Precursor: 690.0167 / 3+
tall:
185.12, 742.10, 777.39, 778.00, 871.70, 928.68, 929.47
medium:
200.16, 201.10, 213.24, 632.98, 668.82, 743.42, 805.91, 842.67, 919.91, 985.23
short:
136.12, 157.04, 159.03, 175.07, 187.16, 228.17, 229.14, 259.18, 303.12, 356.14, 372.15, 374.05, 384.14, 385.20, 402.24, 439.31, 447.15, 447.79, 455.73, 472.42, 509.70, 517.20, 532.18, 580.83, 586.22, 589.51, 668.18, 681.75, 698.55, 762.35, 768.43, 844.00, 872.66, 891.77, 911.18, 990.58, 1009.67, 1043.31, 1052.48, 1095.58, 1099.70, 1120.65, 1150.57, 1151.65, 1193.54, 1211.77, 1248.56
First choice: VLNGMAFAGFVSERGPPYR
Assignment confidence: confident, 99%
Lower-ranked matches: none found
PTMs: none; Elemental formula: C94H142N26O25S; Calculated monoisotopic mass: 2067.0360 Da; Explained intensity: 53%; Cleavages seen: 10 of 18; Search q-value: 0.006; Protein: Myotubularin-related protein 13 (Sbf2, E9PXF8); Position in protein: 407-425; Taxon: Mus musculus; Residues the ladder does not order: G9-G15, P16-Y18
What each peak is: y17++ (928.68), y13++ (742.10), y16++ (871.70), y14++ (777.39), a2+ (185.12), y17-NH3++ or y17-H2O++ (919.91), y12++ (668.82), y11++ (632.98), b2+ (213.24), y15++ (842.67), y18++ (985.23), y1+ (175.07), immonium Y (136.12), b10-H2O+ (990.58), y1-H2O+ (157.04), b4+ (384.14), b6+ (586.22), y4+ (532.18)

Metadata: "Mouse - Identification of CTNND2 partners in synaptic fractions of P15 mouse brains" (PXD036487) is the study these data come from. Biological source: Mus musculus. Cleavage enzyme: trypsin. The measurements used Orbitrap Fusion as the mass spectrometer and HCD for fragmentation. The fragment scans are low resolution (about ±0.5 m/z).